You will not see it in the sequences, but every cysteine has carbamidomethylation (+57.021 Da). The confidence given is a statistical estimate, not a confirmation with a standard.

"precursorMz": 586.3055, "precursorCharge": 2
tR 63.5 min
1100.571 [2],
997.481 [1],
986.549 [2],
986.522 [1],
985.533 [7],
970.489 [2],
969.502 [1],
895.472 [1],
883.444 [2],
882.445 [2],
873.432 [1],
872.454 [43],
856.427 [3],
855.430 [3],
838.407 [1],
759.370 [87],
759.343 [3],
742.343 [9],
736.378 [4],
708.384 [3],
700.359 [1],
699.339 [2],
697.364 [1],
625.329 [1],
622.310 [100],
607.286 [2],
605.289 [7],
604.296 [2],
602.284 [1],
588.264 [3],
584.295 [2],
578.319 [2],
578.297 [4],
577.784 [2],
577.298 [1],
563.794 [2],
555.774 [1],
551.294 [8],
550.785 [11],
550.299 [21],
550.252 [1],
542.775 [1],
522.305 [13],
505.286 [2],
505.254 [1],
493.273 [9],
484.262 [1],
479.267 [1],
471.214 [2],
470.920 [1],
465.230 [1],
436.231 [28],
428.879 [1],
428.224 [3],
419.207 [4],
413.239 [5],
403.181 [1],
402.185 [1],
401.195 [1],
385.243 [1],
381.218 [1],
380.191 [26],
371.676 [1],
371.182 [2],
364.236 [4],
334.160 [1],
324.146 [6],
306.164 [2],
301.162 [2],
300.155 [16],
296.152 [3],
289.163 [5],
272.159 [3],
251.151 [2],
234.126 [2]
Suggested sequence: ADILHWFNR (prob. 99%)
Mods: none | Molecular formula: C55H78N16O13 | Theoretical neutral mass: 1170.5934 Da | Mass error: +2.6 ppm | Share of listed intensity explained: 86% | Bond coverage: 8 of 8 | Neutral mass: 1170.596 Da | Stretches of unproven order: none
Labelled peaks: int LH (251.151), a3 (272.159), y2 (289.163), int HW-CO (296.152), b3 (300.155), int HW (324.146), int ILH (364.236), y5-NH3^2 (371.676), y5^2 (380.191), a4 (385.243), b4 (413.239), y3-NH3 (419.207), y3 (436.231), int HWF (471.214), y7^2 (493.273), a5 (522.305), b5 (550.299), y8^2 (550.785), precursor-H2O^2 (577.298), precursor-NH3^2 (577.784), int LHWF (584.295), y4-H2O (604.296), y4-NH3 (605.289), y4 (622.310), a6 (708.384), b6 (736.378), y5-NH3 (742.343), y5 (759.370), y6-NH3 (855.430), y6-NH3+i (856.427), y6 (872.454), b7 (883.444), a8 (969.502), y7 (985.533), b8 (997.481), y8 (1100.571)

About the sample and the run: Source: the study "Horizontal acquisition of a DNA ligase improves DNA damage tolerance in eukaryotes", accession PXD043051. The sample analysed here came from Adineta vaga. Conditions of this sample: material: whole animal soluble protein extract. Digestion enzyme: trypsin. Measured on timsTOF Pro.